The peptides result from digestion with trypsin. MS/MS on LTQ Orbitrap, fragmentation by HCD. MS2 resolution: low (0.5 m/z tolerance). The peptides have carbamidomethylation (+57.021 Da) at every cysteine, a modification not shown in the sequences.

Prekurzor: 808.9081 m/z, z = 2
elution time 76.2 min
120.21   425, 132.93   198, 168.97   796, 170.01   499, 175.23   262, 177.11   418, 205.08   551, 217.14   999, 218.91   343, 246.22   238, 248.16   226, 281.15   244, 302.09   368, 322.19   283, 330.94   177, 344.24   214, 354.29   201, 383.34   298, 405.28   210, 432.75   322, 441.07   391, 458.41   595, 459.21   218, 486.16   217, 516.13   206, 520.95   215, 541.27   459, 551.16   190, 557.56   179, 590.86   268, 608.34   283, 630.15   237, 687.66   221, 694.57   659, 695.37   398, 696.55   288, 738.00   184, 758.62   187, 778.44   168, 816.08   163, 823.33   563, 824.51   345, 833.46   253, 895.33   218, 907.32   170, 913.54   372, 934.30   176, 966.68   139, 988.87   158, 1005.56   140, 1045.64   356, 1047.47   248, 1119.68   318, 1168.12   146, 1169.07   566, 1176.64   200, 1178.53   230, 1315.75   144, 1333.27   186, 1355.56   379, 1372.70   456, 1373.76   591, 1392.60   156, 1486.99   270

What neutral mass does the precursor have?
By the relation M = (m/z − 1.00728) × 2, M is 1615.802 Da.

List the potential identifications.
IMGFSEEEHVGLLR (0.99)

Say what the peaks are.
217.14 → a2
694.57 → y6
458.41 → y4
823.33 → y7
541.27 → y9(2+)
1372.70 → y12
120.21 → immonium F
302.09 → b3
824.51 → y7 iso1
383.34 → y3-H2O
175.23 → y1
459.21 → y4 iso1
557.56 → y5
1315.75 → y11